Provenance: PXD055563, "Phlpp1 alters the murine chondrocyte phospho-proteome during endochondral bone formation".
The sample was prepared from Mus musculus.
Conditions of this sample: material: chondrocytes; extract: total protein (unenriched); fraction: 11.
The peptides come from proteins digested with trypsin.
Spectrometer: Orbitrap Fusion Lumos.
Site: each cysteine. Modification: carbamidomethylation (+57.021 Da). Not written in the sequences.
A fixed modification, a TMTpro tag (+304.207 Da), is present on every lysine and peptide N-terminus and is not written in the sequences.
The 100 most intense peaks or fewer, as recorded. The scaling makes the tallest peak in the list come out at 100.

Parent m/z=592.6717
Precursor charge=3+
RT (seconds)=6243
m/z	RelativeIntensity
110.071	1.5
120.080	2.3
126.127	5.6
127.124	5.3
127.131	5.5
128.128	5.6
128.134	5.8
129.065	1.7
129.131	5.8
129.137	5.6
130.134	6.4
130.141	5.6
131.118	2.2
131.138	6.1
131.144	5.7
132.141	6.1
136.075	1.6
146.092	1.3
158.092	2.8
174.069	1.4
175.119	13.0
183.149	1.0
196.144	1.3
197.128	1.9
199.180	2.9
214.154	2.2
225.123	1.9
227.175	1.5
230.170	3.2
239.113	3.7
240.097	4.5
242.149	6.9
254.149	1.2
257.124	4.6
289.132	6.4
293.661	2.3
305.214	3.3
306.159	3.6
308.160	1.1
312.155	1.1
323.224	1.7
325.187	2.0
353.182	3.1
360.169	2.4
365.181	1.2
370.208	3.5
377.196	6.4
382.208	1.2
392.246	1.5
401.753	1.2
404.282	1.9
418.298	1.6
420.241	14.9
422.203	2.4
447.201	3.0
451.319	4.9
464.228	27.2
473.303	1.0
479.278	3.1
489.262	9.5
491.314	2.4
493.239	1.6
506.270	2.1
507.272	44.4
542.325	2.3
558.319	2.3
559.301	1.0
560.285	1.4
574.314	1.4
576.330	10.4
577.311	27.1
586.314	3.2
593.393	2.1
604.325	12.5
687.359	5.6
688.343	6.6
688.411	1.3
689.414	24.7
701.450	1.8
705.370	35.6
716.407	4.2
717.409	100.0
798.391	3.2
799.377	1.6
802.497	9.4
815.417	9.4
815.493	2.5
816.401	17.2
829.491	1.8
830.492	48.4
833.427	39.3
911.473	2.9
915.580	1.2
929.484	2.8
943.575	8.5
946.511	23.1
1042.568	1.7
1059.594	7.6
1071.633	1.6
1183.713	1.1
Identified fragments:
175.12,y1 +R
306.16,y2 +M
377.20,y3 +A
464.23,y4 +S
577.31,y5 +I
705.37,y6 +Q
833.43,y7 +Q
946.51,y8 +L
1059.59,y9 +L
420.24,b1 +D
507.27,b2 +S
604.33,b3 +P
717.41,b4 +L
830.49,b5 +L
943.58,b6 +L
1071.63,b7 +Q
158.09,y1-NH3
289.13,y2-NH3
360.17,y3-NH3
447.20,y4-NH3
559.30,y5-H2O
560.29,y5-NH3
687.36,y6-H2O
688.34,y6-NH3
815.42,y7-H2O
816.40,y7-NH3
929.48,y8-NH3
1042.57,y9-NH3
489.26,b2-H2O
586.31,b3-H2O
392.25,a1
479.28,a2
576.33,a3
689.41,a4
802.50,a5
915.58,a6
199.18,LL-CO internal
214.15,LQ-CO internal
227.18,LL internal
242.15,LQ internal
257.12,QQ internal
370.21,LQQ internal
305.21,tag ion
126.13,reporter
127.12,reporter
127.13,reporter
128.13,reporter
128.13,reporter
129.13,reporter
129.14,reporter
130.13,reporter
130.14,reporter
131.14,reporter
131.14,reporter
132.14,reporter
Best match: DSPLLLQQISAMR
Reliability: very strong
Modifications: only the fixed ones
Monoisotopic mass: 1774.9936 Da
Mass error: -0.2 ppm
Backbone bonds with an ion: 12 of 12
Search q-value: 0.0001
Taxon: Mus musculus
Neutral mass: 1774.993 Da